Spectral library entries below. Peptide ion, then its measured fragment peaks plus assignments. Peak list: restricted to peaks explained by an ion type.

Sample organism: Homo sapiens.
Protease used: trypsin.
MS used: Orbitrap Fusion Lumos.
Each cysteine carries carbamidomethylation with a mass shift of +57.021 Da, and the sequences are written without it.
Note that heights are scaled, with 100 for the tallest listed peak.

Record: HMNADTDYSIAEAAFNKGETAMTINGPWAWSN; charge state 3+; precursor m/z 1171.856
[1148.464:100] [b10]
[1419.583:92] [b13]
[1219.511:91] [b11]
[1490.630:82] [b14]
[1227.036:79] [b23-NH3++]
[159.092:73] [imm(W)]
[785.288:73] [b7]
[1348.545:71] [b12]
[1035.381:69] [b9]
[269.106:67] [b2]
[1130.460:66] [b10-H2O]
[220.093:60] [y2]
[1017.368:59] [b9-H2O]
[948.352:57] [b8]
[406.171:52] [y3]
[569.215:50] [b5]
[1637.690:49] [b15]
[817.363:48] [y7]
[1033.451:47] [b19++]
[1226.532:47] [b23-H2O++]
[1378.105:46] [b26++ iso1]
[274.118:43] [internal WS]
[1185.015:42] [b22++]
[1283.575:40] [b24-NH3++]
[931.407:39] [y8]
[610.258:35] [b11++]
[1120.480:35] [a10]
[355.175:35] [internal PWA]
[256.144:35] [internal PW-CO]
[1083.984:34] [b20++]
[760.343:34] [y6]
[565.731:33] [b10-H2O++]
[341.162:31] [internal GPW]
[389.145:30] [y3-NH3]
[412.198:30] [internal GPWA]
[1369.104:29] [b26-NH3++]
[284.139:28] [internal PW]
[1349.091:26] [b25++]
[1377.613:25] [b26++]
[454.187:24] [b4]
[203.066:21] [y2-NH3]
[1044.492:20] [y9]
[1292.084:19] [b24++]
[1751.734:19] [b16]
[674.783:18] [b12++]
[120.080:17] [imm(F)]
[541.258:17] [internal PWAW]
[920.354:16] [a8]
[1145.526:15] [y10]
[388.162:15] [y3-H2O]
[110.071:15] [imm(H)]
Match confidence: firm, 99%

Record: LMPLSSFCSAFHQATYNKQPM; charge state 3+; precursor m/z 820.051
[247.111:100] [y2]
[217.137:36] [a2]
[1002.438:18] [y17++]
[1107.511:17] [y19++]
[357.158:12] [y3-H2O]
[298.176:10] [internal PLS]
[245.131:10] [b2]
[738.674:9] [y19+++]
[993.928:7] [y17-NH3++]
[120.080:6] [imm(F)]
[1058.985:5] [y18++]
[150.058:5] [y1]
[881.417:5] [y7]
[1098.998:5] [y19-NH3++]
[958.923:5] [y16++]
[1050.470:5] [y18-NH3++]
[1217.579:4] [y10]
[952.453:4] [y8]
[385.208:3] [internal PLSS]
[342.185:3] [b3]
[358.142:3] [y3-NH3]
[136.076:3] [imm(Y)]
[534.267:3] [internal YNKQ]
[280.165:3] [internal PLS-H2O]
[532.275:3] [internal PLSSF]
[375.170:3] [y3]
Match confidence: firm, 99%